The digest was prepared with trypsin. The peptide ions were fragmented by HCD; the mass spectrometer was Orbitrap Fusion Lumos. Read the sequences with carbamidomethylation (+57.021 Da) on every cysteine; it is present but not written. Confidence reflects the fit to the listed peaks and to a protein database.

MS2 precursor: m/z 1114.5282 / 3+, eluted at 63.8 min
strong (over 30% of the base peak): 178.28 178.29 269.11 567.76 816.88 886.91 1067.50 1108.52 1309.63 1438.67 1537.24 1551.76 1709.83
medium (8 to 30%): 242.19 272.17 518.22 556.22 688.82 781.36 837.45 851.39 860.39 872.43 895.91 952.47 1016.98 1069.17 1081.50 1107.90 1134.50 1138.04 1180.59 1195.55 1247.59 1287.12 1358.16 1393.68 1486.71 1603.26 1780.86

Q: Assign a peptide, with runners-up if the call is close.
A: HMTADAAAHEVIEGQASALEELDDEYLKER
Match probability: 0.99
Also possible: -

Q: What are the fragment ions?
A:
- 837.45: y6
- 952.47: y7 +D
- 1067.50: y8 +D
- 1180.59: y9 +L
- 1309.63: y10 +E
- 1438.67: y11 +E
- 1551.76: y12 +L
- 1709.83: y14 +SA
- 1780.86: y15 +A
- 1287.12: y22^2+
- 1358.16: y24^2+ +AA
- 1393.68: y25^2+ +A
- 1486.71: y27^2+ +AD
- 1537.24: y28^2+ +T
- 269.11: b2 +HM
- 556.22: b5 +TAD
- 518.22: b10^2+
- 1134.50: b11 +V
- 567.76: b11^2+
- 1247.59: b12 +I
- 688.82: b13^2+ +E
- 781.36: b15^2+ +GQ
- 816.88: b16^2+ +A
- 860.39: b17^2+ +S
- 895.91: b18^2+ +A
- 1016.98: b20^2+ +LE
- 1081.50: b21^2+ +E
- 1138.04: b22^2+ +L
- 1195.55: b23^2+ +D
- 851.39: b17-18^2+
- 886.91: b18-18^2+
- 1108.52: prec-18^3+
- 242.19: internal-LK

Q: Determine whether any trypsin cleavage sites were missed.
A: 1 left uncut: after K28.

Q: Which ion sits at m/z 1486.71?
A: The peak at m/z 1486.71 comes from y27^2+, that is, the last 27 residues (ADAAAHEVIEGQASALEELDDEYLKER), charge 2+.